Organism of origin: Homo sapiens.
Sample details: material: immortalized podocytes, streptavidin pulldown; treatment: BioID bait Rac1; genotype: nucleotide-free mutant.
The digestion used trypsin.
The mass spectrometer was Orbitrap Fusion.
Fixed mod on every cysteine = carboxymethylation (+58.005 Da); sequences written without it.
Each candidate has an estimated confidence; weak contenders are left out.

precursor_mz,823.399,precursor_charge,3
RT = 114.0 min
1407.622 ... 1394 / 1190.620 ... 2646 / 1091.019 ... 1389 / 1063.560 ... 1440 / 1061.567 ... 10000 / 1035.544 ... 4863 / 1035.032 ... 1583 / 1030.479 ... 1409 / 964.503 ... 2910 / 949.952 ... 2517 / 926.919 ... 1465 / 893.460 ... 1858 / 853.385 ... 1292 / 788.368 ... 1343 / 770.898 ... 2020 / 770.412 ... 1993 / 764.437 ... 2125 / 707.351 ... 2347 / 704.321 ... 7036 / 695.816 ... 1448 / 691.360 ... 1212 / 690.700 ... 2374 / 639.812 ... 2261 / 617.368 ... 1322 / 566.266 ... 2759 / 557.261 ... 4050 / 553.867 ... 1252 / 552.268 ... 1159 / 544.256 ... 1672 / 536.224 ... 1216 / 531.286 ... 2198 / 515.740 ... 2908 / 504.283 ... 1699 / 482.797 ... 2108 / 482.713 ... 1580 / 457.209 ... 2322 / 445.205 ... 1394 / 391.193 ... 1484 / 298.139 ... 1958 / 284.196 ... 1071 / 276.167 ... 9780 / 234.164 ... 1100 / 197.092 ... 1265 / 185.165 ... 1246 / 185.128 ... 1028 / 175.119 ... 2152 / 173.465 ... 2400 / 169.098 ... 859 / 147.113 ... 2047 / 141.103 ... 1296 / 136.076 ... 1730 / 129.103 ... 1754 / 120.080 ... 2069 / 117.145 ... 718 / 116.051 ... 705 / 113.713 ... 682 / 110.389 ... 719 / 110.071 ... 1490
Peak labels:
  1061.57 y9
  276.17 y2
  704.32 b13(2+)
  557.26 b11-H2O(2+)
  964.50 y8
  515.74 b10(2+)
  566.27 b11(2+)
  1190.62 y10
  949.95 y16(2+)
  707.35 b7
  457.21 b5
  531.29 y9(2+)
  175.12 y1
  764.44 y6
  120.08 imm F
  298.14 int(EPA)
  893.46 y7
  504.28 y4
  110.07 imm H
  391.19 y3
  695.82 b13-NH3(2+)
  1030.48 b10
  1407.62 b13
  788.37 b15(2+)
  617.37 y5
  141.10 int(PA-CO)
  197.09 b2-H2O
  552.27 b6-H2O
  169.10 int(PA)
Likeliest peptide: [Formyl]-VSGQGLHEGHTFEPAEFIIDTR (strong, 85%) or other (very weak, 15%)
Modifications: formylation on the N-terminus | Elemental formula: C109H162N30O36 | Calculated mass: 2467.1768 Da | Share of listed intensity explained: 63% | Bond coverage: 15 of 21 | Neutral mass: 2467.175 Da | Order taken from the database: V1-G5, E8-H10